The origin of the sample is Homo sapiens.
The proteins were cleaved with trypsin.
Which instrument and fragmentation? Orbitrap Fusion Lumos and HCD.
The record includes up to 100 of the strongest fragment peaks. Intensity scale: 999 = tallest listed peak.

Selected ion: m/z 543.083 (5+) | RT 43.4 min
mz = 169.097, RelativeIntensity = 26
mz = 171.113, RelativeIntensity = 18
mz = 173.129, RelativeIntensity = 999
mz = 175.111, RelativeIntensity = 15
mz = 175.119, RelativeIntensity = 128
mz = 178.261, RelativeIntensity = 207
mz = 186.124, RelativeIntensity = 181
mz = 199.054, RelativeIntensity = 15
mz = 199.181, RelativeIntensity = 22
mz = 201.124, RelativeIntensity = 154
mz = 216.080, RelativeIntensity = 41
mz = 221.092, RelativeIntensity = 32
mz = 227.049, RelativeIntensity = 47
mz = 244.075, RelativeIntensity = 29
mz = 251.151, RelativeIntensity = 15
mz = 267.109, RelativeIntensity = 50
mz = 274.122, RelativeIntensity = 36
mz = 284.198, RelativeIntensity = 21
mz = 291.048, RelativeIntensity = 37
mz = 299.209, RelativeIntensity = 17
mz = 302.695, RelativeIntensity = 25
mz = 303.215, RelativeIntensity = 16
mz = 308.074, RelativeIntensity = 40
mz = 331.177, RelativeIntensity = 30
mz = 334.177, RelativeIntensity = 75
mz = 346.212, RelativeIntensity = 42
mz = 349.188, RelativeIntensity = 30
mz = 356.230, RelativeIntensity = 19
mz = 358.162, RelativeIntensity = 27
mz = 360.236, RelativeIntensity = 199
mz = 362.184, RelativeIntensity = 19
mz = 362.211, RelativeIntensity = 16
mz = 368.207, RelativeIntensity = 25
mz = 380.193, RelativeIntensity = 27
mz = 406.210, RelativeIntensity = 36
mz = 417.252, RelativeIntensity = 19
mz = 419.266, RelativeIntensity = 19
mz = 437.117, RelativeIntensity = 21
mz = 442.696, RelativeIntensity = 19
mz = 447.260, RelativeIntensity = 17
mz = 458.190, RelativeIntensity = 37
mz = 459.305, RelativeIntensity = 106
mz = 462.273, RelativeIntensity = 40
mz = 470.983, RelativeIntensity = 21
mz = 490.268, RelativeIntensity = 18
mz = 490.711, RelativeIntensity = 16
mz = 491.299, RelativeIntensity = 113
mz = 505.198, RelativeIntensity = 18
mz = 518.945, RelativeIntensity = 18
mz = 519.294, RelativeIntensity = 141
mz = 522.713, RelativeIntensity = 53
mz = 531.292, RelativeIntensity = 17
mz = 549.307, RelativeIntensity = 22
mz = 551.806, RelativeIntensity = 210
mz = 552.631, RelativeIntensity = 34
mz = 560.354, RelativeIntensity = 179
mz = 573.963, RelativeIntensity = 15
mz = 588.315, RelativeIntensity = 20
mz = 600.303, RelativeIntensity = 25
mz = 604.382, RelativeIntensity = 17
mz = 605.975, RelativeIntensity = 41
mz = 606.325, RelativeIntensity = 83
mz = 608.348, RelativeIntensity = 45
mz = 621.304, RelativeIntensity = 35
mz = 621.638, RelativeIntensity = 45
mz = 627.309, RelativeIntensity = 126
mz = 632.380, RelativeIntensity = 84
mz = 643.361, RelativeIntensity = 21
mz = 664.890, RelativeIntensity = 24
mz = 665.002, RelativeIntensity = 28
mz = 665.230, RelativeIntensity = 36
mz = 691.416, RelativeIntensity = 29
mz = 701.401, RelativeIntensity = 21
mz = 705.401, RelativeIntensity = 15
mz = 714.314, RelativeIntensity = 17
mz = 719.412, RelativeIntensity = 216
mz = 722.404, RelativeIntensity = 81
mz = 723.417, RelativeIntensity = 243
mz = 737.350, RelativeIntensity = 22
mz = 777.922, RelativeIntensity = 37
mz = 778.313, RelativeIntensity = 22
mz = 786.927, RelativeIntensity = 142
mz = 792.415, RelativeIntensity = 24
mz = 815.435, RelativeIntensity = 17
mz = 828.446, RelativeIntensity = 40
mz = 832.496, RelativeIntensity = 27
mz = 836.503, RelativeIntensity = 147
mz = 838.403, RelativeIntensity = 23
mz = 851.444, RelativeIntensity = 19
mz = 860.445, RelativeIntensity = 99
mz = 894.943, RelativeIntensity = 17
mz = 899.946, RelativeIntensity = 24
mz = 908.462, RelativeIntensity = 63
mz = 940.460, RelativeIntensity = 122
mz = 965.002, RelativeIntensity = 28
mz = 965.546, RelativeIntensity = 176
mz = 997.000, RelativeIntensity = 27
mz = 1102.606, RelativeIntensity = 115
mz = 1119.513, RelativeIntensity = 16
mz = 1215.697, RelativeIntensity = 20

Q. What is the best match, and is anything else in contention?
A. SLGKYGIIC[Carbamidomethyl]M[Oxidation]EDLIHEIYTVGKR
Estimated confidence: confident, 99%
Also possible: none

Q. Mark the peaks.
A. 175.119 -> y1, 303.215 -> y2, 360.236 -> y3, 459.305 -> y4, 560.354 -> y5, 723.417 -> y6, 362.211 -> y6++, 836.503 -> y7, 965.546 -> y8, 1102.606 -> y9, 551.806 -> y9++, 368.207 -> y9+++, 1215.697 -> y10, 608.348 -> y10++, 664.890 -> y11++, 722.404 -> y12++, 786.927 -> y13++, 860.445 -> y14++, 573.963 -> y14+++, 940.460 -> y15++, 627.309 -> y15+++, 997.000 -> y16++, 665.002 -> y16+++, 201.124 -> b2, 549.307 -> b5, 606.325 -> b6, 719.412 -> b7, 832.496 -> b8, 705.401 -> y6-H2O, 777.922 -> y13-H2O++, 828.446 -> y14-CH4SO++, 851.444 -> y14-H2O++, 908.462 -> y15-CH4SO++, 965.002 -> y16-CH4SO++, 531.292 -> b5-H2O, 588.315 -> b6-H2O, 701.401 -> b7-H2O, 173.129 -> a2, 691.416 -> a7, 171.113 -> int(LG), 186.124 -> int(GK), 221.092 -> int(YG), 251.151 -> int(IH), 267.109 -> int(HE), 274.122 -> int(IC[Carbamidomethyl]), 284.198 -> int(GII), 299.209 -> int(LGK), 308.074 -> int(C[Carbamidomethyl]M[Oxidation]), 334.177 -> int(YGI), 349.188 -> int(GKY), 358.162 -> int(EDL), 362.184 -> int(IHE-H2O), 380.193 -> int(IHE), 406.210 -> int(GKYG), 437.117 -> int(C[Carbamidomethyl]M[Oxidation]E), 447.260 -> int(YGII), 462.273 -> int(LGKY), 505.198 -> int(M[Oxidation]EDL)

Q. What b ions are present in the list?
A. b2, b5, b6, b7 and b8.

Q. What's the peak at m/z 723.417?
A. m/z: 723.417 | Ion: y6 | Description: the last 6 residues (YTVGKR), charge 1+

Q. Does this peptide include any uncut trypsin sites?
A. Cleavage was missed after K4 and K22, for a total of 2.

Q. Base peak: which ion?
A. The ion a2 gives the peak at m/z 173.129; it corresponds to the first 2 residues (SL), charge 1+, minus CO.